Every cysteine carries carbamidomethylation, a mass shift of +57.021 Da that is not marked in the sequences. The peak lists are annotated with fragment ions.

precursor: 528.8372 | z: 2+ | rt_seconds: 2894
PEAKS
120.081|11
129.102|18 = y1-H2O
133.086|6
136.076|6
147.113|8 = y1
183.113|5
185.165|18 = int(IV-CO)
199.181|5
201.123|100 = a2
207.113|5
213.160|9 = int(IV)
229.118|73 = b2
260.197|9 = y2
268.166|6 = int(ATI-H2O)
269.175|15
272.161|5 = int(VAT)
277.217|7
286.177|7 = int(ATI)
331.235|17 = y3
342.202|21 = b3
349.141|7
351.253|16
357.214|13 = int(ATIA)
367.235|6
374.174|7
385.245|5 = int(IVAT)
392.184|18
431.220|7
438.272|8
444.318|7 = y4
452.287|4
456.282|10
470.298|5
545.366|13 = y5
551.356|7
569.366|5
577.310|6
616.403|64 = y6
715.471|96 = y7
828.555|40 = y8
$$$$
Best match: DLIVATIALK [0.99]
Calculated monoisotopic mass: 1055.6590 Da | Matched intensity: 76% | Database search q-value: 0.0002 | Residues whose order the peaks leave open: D1-L2

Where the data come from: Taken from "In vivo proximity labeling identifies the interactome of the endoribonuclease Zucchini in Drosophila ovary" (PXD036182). Organism: Drosophila melanogaster. Recorded for this sample: material: ovary; genotype: transgenic Zucchini-TurboID; treatment: bait: Zucchini-TurboID; extract: streptavidin-enriched biotinylated peptides. Digestion protease: trypsin. The instrument was Orbitrap Eclipse, and the fragmentation method was HCD.